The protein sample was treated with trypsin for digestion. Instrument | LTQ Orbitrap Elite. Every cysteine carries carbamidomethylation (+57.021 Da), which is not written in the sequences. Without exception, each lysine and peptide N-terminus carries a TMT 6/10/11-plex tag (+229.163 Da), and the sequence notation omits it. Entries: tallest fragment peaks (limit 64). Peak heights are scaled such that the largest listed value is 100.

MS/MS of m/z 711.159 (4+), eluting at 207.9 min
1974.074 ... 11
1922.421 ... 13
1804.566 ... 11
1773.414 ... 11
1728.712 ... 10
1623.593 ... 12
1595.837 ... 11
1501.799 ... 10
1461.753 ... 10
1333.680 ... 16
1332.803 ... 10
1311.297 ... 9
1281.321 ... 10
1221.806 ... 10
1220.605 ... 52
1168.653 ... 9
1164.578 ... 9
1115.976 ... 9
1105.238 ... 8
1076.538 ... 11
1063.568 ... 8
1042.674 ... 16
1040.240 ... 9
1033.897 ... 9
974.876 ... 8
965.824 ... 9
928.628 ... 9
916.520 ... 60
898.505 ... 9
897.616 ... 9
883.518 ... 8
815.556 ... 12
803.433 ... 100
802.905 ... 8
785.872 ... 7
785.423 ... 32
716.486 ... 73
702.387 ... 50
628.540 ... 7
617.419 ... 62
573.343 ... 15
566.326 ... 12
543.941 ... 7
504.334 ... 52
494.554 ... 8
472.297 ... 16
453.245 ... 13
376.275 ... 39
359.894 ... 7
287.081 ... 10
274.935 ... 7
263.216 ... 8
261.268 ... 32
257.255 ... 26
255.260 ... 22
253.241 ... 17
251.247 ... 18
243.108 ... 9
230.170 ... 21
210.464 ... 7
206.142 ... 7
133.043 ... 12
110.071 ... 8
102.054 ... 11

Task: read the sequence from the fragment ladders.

The precursor, m/z 711.159 with charge state 4+, has neutral mass 2840.607 Da.

For the y series, read from the C-terminus and start from water plus a proton (19.018):
y1 376.275: +357.257 = K(+229.16)
y2 504.334: +128.059 = Q
y3 617.419: +113.085 = L/I
y4 716.486: +99.067 = V
y5 815.556: +99.070 = V
y6 928.628: +113.072 = L/I
y7 1042.674: +114.046 = N
Delta mass, final y ion to intact peptide (MH+): 1798.94 = an unassigned stretch

b series read N-terminus first; origin at a proton (1.007):
b2 472.297: +471.290 = maybe E + L/I, after taking off the terminal +229.16; order not shown
b3 573.343: +101.046 = T
b4 702.387: +129.044 = E
b5 803.433: +101.046 = T
b6 916.520: +113.087 = L/I
b7 1076.538: +160.018 = C(+57.02)
b9 1220.605: +144.067 = maybe G + S; order not shown
b10 1333.680: +113.075 = L/I
b11 1461.753: +128.073 = Q

b 1461.753 plus y 1042.674 differs from the neutral mass plus two protons by 338.19 = an unassigned stretch

Combined: [471.290 Da]TETLC[144.067 Da]LQ[338.19 Da]NLVVLQK. These steps give only the mass of each gap. Any L could be I.

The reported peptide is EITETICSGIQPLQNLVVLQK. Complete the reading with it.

471.290 Da is [TMT6plex]-EI, whose residues add up to 471.290.
144.067 Da is SG, whose residues add up to 144.053.
338.19 Da is PLQ, whose residues add up to 338.195.
Its calculated mass is 2840.609 Da, and the precursor gives 2840.607.

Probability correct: 0.99
What each peak is: E immonium (102.054), C(cam) immonium (133.043), whole tag (230.170), int QN (243.108), y1 (376.275), int PLQN (453.245), b2 (472.297), y2 (504.334), int PLQNL (566.326), b3 (573.343), y3 (617.419), b4 (702.387), y4 (716.486), b5-18 (785.423), b5 (803.433), y5 (815.556), b6-18 (898.505), b6 (916.520), y6 (928.628), y7 (1042.674), b7 (1076.538), b9 (1220.605), b10 (1333.680), b11 (1461.753)